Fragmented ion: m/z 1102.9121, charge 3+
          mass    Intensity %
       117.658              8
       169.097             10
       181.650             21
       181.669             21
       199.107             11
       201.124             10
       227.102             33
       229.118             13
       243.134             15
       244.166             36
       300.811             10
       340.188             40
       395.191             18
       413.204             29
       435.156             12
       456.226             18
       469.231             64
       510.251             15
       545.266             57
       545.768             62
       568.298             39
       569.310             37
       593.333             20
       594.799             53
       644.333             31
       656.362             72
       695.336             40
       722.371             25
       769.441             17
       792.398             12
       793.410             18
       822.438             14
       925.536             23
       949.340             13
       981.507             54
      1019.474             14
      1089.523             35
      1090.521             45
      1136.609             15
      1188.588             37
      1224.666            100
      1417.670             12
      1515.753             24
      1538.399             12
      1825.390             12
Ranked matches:
- APEPAASAPPEAVVEVPELEVPAMGVLPTVDPK - high, 90%
Modified residues: none | Elemental formula: C149H240N34O48S | Precursor error: +1.2 ppm | Bond coverage: 10 of 32 | From protein: PPE family protein PPE52 (PPE52, I6X6H8) | Protein positions: 306-338 | Residues whose order the peaks leave open: A1-P2, E3-P4, A5-A8, P9-A12, V14-V21, P22-M24, G25-V26, P28-D31, P32-K33
Peak annotations:
| m/z | ion |
|---|---|
| 169.097 | b2 |
| 244.166 | y2 |
| 340.188 | int. PEL |
| 395.191 | b4 |
| 413.204 | int. PTVD |
| 456.226 | int. PAMGV |
| 469.231 | int. PELE |
| 568.298 | int. PELEV |
| 569.310 | int. PAMGVL |
| 593.333 | int. PPEAVV |
| 656.362 | y6 |
| 695.336 | b8 |
| 769.441 | y7 |
| 925.536 | y9 |
| 1089.523 | b12 |
| 1090.521 | b12 M+1 |
| 1136.609 | y22-NH3^2 |
| 1188.588 | b13 |
| 1224.666 | y12 |

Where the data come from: The sample was sourced from Mycobacterium tuberculosis H37Rv. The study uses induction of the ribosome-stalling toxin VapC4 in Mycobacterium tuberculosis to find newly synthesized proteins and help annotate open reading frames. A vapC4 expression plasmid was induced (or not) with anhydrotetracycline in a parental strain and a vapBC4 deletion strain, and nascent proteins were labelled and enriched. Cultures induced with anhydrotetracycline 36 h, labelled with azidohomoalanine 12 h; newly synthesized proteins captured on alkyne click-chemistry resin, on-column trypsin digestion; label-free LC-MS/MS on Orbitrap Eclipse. The peptides come from proteins digested with trypsin. Instrument for these spectra: Orbitrap Eclipse.